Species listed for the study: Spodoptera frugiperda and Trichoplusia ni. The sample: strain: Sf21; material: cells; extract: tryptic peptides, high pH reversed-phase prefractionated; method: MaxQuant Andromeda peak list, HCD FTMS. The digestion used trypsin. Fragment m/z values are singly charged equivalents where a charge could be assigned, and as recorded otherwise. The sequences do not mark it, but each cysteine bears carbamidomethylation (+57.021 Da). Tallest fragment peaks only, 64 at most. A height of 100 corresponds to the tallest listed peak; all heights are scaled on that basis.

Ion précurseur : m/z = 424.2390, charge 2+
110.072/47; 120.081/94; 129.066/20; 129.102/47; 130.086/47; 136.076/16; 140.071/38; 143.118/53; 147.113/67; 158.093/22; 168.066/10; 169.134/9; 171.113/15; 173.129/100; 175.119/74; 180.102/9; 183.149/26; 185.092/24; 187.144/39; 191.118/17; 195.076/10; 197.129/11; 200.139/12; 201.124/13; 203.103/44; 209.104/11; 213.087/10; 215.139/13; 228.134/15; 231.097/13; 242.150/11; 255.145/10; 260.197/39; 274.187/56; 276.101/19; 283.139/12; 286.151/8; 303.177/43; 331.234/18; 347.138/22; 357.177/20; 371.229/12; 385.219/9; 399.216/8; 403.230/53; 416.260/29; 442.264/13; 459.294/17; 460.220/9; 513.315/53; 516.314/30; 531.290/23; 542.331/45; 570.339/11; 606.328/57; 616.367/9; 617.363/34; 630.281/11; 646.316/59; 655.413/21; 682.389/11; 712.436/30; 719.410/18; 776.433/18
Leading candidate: AGLM(+15.99)QALK (99%)
PTMs: oxidation on M4
Formula: C36H66N10O11S
Intensity explained: 27%
Bonds covered: 7 of 7
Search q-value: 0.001
Observed mass: 846.463 Da
Assignments:
b2	129.066
y1-H2O	129.102
y1-NH3	130.086
y1	147.113
b3	242.150
y2	260.197
y3	331.234
y4-NH3	442.264
y4	459.294
y5-CH4SO	542.331
y5	606.328
y6-CH4SO	655.413
y7-CH4SO	712.436
y6	719.410
y7	776.433